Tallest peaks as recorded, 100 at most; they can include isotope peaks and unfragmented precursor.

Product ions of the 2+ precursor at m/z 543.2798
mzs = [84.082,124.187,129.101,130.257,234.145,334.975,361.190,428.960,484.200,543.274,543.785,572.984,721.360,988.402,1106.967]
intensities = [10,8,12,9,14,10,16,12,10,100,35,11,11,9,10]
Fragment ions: y2 +SK at 234.145 | b7 at 721.360 | b7 2+ at 361.190 | y1-H2O at 129.101 | Imm-K-NH3 at 84.082
What it could be: {"AIRGEHGMSK": 0.60, "another sequence or form": 0.40}

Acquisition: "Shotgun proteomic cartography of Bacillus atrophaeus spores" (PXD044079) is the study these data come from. The sample is from Bacillus atrophaeus ATCC 9372. Sample details: strain: ATCC 9372; material: spores; extract: SDS-PAGE single band, trypsin digest. Digested with trypsin. Spectra were acquired on Q Exactive HF.